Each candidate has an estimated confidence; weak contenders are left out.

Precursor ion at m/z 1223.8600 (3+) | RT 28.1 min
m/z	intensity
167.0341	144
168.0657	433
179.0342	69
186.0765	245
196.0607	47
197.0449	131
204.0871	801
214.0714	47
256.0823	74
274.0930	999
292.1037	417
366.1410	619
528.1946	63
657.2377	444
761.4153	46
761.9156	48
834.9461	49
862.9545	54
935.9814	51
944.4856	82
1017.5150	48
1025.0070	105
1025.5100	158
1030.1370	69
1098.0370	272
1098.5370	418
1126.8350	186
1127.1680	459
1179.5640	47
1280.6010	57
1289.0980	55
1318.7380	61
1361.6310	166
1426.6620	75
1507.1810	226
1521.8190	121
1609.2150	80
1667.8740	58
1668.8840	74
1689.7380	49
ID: unknown
Neutral mass: 3668.558 Da

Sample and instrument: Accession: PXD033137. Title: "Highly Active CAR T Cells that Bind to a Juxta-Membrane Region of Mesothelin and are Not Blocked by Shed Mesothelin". Source organism: Homo sapiens. Conditions of this sample: extract: anti-MSLN affinity-purified shed MSLN, trypsin digest; fraction: fraction 5. The digesting enzyme was trypsin. Recorded on Orbitrap Fusion.